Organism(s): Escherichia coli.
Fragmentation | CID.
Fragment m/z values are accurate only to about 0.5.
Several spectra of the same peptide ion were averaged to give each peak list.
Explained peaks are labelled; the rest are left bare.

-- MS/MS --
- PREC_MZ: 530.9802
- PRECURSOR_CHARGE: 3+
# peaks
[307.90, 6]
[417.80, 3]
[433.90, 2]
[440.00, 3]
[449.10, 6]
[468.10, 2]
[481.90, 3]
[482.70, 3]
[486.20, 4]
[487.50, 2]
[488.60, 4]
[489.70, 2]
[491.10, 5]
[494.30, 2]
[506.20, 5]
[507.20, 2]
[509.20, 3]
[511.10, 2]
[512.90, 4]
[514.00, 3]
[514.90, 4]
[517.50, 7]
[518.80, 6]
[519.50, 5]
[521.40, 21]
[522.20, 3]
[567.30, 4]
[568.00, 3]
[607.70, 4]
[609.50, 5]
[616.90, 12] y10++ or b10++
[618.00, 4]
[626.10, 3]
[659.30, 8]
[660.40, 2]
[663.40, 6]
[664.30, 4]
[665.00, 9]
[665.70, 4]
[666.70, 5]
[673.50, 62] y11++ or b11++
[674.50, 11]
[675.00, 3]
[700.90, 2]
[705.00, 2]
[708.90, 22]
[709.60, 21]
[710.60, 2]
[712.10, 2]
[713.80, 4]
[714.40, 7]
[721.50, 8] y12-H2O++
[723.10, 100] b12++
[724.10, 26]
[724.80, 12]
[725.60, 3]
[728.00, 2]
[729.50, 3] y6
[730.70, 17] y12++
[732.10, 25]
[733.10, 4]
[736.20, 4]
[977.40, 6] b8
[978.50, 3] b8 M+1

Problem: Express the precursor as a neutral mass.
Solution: The neutral mass is 1589.919 Da, from (m/z − 1.00728) × 3.

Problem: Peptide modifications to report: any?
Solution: No, none to report.

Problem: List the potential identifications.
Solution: MNIRPLHDRVIVK
ID confidence: 99%

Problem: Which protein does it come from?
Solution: Co-chaperonin GroES (groES, P0A6F9), residues 1 to 13.